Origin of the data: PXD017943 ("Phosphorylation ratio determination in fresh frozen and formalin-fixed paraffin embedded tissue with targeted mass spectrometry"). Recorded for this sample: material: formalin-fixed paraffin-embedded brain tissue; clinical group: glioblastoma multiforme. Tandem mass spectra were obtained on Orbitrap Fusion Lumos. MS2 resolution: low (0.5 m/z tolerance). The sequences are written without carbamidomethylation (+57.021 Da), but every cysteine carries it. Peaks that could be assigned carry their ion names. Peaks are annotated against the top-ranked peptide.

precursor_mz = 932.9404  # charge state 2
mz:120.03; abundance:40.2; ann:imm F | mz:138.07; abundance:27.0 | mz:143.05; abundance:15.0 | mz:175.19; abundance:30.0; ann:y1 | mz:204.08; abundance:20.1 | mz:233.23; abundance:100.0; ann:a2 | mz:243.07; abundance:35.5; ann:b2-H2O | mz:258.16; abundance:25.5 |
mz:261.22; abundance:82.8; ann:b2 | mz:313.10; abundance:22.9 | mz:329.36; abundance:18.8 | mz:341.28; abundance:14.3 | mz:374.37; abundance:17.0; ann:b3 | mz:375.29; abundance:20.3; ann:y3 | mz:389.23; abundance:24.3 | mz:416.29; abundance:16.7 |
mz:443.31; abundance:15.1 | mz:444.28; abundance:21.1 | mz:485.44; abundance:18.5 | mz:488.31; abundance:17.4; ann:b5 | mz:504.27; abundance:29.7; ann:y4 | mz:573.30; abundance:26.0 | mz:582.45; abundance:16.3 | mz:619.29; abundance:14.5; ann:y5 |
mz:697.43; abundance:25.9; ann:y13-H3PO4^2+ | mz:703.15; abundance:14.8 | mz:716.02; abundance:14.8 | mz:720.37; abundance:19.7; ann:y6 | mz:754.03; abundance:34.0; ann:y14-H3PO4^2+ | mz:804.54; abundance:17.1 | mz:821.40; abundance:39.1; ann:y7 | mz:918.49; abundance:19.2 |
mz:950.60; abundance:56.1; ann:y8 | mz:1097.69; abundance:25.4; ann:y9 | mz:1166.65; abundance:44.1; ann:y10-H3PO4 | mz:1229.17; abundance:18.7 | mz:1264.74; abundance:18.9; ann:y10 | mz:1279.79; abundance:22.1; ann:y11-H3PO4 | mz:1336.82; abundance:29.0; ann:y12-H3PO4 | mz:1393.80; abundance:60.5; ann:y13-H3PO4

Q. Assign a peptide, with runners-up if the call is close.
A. LFIGGLS[Phospho]FETTDESLR - confident